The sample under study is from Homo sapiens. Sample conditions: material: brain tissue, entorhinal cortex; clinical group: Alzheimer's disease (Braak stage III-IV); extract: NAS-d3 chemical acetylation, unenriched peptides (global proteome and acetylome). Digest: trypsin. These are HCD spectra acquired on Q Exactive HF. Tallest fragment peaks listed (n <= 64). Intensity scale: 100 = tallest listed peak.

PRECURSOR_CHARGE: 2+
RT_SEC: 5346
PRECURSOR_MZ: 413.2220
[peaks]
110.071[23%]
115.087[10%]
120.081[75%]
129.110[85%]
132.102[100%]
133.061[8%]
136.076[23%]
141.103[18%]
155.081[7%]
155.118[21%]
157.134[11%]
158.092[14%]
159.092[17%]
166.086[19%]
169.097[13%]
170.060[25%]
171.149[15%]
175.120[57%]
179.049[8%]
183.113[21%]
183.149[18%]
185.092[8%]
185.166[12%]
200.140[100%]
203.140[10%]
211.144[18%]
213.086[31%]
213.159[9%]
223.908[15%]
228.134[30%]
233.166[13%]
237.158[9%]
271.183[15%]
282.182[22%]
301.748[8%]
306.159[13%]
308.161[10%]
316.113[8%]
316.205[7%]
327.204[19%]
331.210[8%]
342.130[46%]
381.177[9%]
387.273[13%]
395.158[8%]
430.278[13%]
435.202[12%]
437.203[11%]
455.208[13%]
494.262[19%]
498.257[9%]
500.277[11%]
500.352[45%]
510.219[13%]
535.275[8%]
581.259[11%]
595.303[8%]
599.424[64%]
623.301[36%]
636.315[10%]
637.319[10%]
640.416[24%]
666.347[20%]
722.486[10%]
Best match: LPAPDEAI
Estimated probability: 0.95
Calculated mass: 824.4280 Da | Precursor mass error: +1.8 ppm | Intensity explained: 16% | Bonds covered: 5 of 7 | Protein: Glycogen phosphorylase, muscle form (PYGM, P11217) | Species: Homo sapiens | Order not shown by the fragments: L1-P2, P4-D5
Assignments: 132.102: y1, 623.301: b6, 282.182: b3, 494.262: b5, 183.149: a2, 211.144: b2, 203.140: y2